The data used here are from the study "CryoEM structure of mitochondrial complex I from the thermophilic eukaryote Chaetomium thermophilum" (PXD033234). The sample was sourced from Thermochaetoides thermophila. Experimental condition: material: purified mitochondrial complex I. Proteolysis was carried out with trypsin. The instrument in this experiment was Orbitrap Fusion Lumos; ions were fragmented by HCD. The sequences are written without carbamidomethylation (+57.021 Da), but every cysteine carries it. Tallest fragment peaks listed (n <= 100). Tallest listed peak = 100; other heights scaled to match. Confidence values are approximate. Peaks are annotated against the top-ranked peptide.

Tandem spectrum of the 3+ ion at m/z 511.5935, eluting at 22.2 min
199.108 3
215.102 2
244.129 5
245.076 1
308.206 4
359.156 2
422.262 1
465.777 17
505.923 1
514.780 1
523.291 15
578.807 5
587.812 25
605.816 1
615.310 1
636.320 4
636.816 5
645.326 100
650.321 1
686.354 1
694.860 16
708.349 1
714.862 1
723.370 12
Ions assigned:
  215.102 int VD
  244.129 b3
  245.076 int DE
  308.206 y5++
  359.156 b4
  422.262 y7++
  465.777 y8++
  505.923 parent-NH3+++
  514.780 y9-NH3++
  523.291 y9++
  578.807 y10-H2O++
  587.812 y10++
  636.320 y11-H2O++
  636.816 y11-NH3++
  645.326 y11++
  694.860 y12++
  714.862 y13-NH3++
  723.370 y13++
Ranked matches:
1. SGVDEDSVEGRKVR	99%
Elemental formula: C61H105N21O25; Theoretical neutral mass: 1531.7590 Da; Intensity explained: 96%; Organism: Chaetomium thermophilum; Order taken from the database: V8-E9, G10-R14